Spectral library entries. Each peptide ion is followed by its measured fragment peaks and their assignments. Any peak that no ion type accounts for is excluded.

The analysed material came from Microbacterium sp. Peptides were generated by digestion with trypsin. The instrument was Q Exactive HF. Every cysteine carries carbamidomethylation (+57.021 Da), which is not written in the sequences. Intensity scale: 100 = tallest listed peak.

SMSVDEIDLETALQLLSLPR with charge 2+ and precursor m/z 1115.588
159.113 8 <internal SV-CO>, 175.119 12 <y1>, 187.108 8 <internal SV>, 191.085 8 <a2>, 219.081 16 <b2>
245.077 11 <internal DE>, 272.172 61 <y2>, 288.101 15 <b3-H2O>, 385.259 11 <y3>, 387.169 13 <b4-H2O>
472.289 42 <y4>, 585.376 15 <y5>, 631.237 10 <b6-H2O>, 698.455 11 <y6>, 826.517 34 <y7>
939.605 47 <y8>, 1010.640 29 <y9>, 1111.683 47 <y10>, 1240.741 55 <y11>, 1353.815 27 <y12>
1468.832 100 <y13>, 1581.910 39 <y14>, 1825.981 13 <y16>
Estimated confidence: 0.99